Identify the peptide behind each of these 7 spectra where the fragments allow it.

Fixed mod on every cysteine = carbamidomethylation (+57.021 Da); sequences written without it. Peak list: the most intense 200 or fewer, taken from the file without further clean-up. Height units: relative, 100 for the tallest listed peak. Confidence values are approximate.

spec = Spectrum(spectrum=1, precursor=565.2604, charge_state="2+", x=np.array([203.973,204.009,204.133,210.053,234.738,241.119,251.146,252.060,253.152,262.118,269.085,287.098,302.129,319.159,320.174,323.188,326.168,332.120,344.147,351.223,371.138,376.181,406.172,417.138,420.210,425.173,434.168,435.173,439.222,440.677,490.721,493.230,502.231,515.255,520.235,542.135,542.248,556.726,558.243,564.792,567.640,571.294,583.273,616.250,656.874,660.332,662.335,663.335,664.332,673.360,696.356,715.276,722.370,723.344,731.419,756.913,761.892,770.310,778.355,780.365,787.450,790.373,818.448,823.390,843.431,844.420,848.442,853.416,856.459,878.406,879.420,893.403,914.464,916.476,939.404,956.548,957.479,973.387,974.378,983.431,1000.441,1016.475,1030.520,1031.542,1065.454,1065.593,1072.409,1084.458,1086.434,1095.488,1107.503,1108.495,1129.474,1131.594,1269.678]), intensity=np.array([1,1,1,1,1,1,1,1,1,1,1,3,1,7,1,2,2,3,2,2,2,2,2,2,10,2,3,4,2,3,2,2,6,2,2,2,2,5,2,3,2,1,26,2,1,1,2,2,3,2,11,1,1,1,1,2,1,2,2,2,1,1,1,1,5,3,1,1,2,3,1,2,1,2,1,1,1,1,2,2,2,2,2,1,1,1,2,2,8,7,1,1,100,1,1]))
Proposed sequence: GN[Deamidated]NFLYTN[Deamidated]GK
ID confidence: leaning, 80%
Other possibilities: GNN[Deamidated]FLYTN[Deamidated]GK (doubtful, 20%)
Peak identities (top candidate): y2 (204.133); b3-H2O (269.085); b3 (287.098); y3 (319.159); a4 (406.172); b4-NH3 (417.138); y4 (420.210); b4 (434.168); int(LYTN[Deamidated]) (493.230); y5 (583.273); y6 (696.356); y7 (843.431); y8 (957.479)

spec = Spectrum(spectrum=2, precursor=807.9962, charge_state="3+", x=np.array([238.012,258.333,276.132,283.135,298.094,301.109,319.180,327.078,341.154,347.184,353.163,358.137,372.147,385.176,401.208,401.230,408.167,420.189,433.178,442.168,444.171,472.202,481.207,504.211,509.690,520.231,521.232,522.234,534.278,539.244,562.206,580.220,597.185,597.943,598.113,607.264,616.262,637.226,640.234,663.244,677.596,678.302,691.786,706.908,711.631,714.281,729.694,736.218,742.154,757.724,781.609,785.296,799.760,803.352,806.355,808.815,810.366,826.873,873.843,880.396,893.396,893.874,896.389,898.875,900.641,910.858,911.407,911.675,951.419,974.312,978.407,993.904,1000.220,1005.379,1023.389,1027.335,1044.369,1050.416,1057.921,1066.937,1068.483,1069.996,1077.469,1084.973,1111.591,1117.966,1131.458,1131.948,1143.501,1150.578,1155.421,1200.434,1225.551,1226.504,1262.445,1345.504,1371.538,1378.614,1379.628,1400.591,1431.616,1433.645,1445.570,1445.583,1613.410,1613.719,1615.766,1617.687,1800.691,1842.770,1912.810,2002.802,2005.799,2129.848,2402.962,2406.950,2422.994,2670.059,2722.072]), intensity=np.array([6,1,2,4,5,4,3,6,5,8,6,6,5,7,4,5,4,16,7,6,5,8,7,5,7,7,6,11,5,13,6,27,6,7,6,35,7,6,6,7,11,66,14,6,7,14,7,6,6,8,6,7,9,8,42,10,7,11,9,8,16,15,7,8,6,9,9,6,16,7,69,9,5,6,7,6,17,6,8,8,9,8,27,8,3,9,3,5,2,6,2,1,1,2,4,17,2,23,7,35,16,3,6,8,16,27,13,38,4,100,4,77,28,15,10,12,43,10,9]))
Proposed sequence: unknown

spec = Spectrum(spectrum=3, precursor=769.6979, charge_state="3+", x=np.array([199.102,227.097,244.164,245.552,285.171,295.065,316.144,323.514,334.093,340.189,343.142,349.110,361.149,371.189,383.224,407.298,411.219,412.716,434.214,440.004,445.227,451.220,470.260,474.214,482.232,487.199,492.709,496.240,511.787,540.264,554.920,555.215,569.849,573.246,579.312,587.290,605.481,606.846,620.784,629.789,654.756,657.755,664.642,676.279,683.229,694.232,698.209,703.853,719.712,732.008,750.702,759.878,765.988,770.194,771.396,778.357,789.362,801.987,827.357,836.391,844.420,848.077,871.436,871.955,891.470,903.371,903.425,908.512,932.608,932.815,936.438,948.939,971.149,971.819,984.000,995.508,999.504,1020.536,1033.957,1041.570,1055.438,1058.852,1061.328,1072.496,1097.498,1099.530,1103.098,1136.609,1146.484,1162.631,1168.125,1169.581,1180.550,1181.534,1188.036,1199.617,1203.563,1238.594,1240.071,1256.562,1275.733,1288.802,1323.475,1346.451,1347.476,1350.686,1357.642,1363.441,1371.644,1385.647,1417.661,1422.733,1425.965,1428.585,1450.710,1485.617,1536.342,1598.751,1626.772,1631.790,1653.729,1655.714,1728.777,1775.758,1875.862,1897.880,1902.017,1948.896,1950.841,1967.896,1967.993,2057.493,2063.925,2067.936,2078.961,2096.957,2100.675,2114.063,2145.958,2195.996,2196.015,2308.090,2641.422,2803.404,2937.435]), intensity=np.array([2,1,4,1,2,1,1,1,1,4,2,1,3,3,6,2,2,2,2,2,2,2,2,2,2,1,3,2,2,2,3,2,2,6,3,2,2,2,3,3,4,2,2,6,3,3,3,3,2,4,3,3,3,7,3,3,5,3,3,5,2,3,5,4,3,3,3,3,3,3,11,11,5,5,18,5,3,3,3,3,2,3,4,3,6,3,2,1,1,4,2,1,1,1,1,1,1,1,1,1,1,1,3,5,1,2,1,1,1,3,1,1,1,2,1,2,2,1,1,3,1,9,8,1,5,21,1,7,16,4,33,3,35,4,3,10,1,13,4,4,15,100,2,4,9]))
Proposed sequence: IPEAPAGPPSDFGLFLSDDDPK and a sodium ion in place of a proton (+21.982 Da), position not fixed by the fragments
ID confidence: fairly confident, 90%
Peak identities: y2 (244.164); b3 (340.189); b4 (411.219); y4 (474.214); b6 (579.312); y6 (676.279); y21³⁺ (732.008); y7 (789.362); y15²⁺ (836.391); y8 (936.438); y18²⁺ (948.939); y21²⁺ (1097.498); b14 (1371.644); b16 (1631.790); y15-H2O (1653.729); y16 (1728.777); b19 (1948.896); y19-NH3 (1950.841); y19 (1967.896); b20 (2063.925); y20-H2O (2078.961); y20 (2096.957)

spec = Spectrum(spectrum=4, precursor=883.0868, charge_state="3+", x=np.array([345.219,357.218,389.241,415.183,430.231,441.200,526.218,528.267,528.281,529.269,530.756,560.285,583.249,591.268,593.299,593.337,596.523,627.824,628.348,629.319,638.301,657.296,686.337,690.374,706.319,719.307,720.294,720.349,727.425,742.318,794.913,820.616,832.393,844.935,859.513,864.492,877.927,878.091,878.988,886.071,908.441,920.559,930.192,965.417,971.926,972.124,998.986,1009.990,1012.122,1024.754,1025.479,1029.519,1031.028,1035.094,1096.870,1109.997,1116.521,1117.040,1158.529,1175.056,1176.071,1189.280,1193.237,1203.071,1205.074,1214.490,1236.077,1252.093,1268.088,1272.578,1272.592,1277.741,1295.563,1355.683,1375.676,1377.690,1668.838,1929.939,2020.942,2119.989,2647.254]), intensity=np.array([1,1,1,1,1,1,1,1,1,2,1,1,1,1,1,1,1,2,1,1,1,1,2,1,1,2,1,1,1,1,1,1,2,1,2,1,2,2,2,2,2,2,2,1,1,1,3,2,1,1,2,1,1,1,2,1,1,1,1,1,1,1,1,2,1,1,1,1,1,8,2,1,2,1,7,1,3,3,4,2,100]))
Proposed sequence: LEGDLTGPSVGVEVPDVELECPDAK + a sodium ion in place of a proton (+21.982 Da) (site open)
ID confidence: tentative, 40%
Peak identities: b4 (415.183); y4 (430.231); b5 (528.267); y9²⁺ (530.756); b6 (629.319); b7 (686.337); y6 (719.307); y7 (832.393); y19²⁺ (1009.990); y21²⁺ (1117.040); y23²⁺ (1203.071); y11 (1272.578); b14 (1375.676); b17-H2O (1668.838); y20 (2119.989); precursor (2647.254)

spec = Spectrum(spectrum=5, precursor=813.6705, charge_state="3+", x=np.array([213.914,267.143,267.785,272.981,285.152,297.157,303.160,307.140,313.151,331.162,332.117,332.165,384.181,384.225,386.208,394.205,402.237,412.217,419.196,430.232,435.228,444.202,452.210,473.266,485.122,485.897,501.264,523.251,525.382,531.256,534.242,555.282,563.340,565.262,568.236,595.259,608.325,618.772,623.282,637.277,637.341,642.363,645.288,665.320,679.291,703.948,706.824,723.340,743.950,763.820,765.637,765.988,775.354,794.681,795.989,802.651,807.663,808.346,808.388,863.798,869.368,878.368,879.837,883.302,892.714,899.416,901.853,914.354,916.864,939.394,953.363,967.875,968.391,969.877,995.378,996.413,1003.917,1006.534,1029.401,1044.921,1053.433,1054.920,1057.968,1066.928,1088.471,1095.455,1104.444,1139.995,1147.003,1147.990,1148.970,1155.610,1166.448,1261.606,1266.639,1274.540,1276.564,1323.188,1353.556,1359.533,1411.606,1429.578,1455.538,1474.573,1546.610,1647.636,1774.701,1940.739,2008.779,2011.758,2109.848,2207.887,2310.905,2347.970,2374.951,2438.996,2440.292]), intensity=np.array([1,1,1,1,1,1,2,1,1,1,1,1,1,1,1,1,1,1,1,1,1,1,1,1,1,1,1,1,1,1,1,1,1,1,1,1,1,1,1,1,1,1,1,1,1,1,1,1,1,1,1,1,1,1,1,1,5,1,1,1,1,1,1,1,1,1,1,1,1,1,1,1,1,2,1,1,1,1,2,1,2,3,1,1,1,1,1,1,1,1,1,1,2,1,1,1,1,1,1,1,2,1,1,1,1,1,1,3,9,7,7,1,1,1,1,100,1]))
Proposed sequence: GSSVVAYEGQSWHDYCFHCK and a sodium ion in place of a proton (+21.982 Da), position not fixed by the fragments
ID confidence: tentative, 40%
Peak identities: y2 (307.140); b4-H2O (313.151); b4 (331.162); a5 (402.237); b5-H2O (412.217); b5 (430.232); y3 (444.202); b6 (501.264); precursor-H2O³⁺ (807.663); y16²⁺ (1054.920); b18²⁺ (1066.928); y17-H2O²⁺ (1095.455); y17²⁺ (1104.444); y8 (1166.448); y17 (2207.887); precursor (2438.996)

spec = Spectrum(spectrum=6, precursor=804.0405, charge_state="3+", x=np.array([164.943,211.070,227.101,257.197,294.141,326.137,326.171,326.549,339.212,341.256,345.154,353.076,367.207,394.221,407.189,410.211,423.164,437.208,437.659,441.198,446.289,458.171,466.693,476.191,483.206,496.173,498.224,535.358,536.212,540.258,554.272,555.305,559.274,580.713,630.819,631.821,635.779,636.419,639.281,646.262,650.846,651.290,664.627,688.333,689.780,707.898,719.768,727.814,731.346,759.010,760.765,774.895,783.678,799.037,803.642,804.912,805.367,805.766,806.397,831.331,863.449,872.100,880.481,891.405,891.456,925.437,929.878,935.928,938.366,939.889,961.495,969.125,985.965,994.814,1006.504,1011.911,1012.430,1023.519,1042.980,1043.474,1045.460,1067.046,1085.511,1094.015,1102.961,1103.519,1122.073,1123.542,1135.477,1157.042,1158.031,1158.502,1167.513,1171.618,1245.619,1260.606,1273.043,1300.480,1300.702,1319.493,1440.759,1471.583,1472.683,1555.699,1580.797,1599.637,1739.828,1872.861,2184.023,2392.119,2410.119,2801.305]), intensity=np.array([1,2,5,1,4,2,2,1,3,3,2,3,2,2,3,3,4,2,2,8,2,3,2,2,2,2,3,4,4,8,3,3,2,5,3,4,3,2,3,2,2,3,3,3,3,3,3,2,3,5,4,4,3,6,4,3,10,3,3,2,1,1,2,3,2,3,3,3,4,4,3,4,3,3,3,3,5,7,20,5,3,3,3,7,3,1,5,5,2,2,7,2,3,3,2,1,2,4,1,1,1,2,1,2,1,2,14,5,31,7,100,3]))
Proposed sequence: PEVDVMCTAFHDNEETFLKK
ID confidence: confident, 99%
Mods: only the fixed ones; Intensity explained: 46%
Peak identities: b2 (227.101); y2-H2O (257.197); b3 (326.171); b4 (441.198); y4 (535.358); b5 (540.258); y10²⁺ (630.819); y5 (636.419); y12-NH3²⁺ (731.346); b7 (831.331); b16-NH3²⁺ (929.878); y15²⁺ (935.928); b16²⁺ (938.366); b17²⁺ (1011.911); y17²⁺ (1042.980); y17²⁺ iso1 (1043.474); y9 (1123.542); y19²⁺ (1157.042); y10 (1260.606); y14 (1739.828); y18 (2184.023); precursor (2410.119)

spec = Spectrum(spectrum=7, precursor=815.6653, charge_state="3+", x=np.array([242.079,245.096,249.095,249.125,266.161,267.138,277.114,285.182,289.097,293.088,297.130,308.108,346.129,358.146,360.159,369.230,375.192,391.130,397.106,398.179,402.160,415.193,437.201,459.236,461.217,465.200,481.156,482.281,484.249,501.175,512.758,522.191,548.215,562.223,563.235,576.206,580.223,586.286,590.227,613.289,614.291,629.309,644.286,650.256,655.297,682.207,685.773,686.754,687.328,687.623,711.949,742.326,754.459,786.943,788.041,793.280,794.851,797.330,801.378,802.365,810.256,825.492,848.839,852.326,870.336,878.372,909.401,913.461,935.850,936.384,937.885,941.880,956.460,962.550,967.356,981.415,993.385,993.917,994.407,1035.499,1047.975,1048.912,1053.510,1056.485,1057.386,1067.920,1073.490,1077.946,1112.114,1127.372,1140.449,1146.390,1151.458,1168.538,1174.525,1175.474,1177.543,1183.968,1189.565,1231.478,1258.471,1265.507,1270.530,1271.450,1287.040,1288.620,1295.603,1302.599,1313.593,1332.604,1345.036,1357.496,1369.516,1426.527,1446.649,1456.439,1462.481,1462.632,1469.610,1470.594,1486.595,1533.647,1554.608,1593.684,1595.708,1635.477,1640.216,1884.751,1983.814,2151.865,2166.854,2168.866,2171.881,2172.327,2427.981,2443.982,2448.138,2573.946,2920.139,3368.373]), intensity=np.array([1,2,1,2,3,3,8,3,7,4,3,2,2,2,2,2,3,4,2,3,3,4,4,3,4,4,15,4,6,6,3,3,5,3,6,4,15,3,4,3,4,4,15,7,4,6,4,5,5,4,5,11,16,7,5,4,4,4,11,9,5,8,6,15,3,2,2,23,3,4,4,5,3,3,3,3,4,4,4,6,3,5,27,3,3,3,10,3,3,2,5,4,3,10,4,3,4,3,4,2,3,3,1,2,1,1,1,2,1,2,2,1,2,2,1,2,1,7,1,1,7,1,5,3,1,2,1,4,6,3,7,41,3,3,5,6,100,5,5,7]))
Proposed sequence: FQ[Deamidated]GQTCEMCQTCLGVCAEHK
ID confidence: fairly confident, 85%
Other possibilities: FQGQ[Deamidated]TCEMCQTCLGVCAEHK (doubtful, 5%)
Mods: deamidation on Q2; Intensity explained: 23%
Peak identities (top candidate): a2 (249.125); y2-H2O (266.161); b2 (277.114); int(TCE) (391.130); y4 (484.249); b5 (563.235); y5 (644.286); y13²⁺ (797.330); b7 (852.326); y8 (913.461); y15²⁺ (941.880); y9-NH3 (1056.485); y9 (1073.490); y19-H2O²⁺ (1140.449); y10 (1174.525); b10 (1271.450); y11 (1302.599); y12 (1462.632); y13 (1593.684); y16 (1983.814); y18-NH3 (2151.865); y18 (2168.866)

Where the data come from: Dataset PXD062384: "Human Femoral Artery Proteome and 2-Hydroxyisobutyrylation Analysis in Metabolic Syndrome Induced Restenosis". Sample from Homo sapiens. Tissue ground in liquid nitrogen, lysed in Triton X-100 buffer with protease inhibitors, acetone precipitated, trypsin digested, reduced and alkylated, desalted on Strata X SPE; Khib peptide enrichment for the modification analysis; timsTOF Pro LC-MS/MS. Proteins were subjected to digestion with trypsin. Note that the instrument was timsTOF Pro. Fragment peaks have been charge-reduced to 1+ wherever their charge could be determined.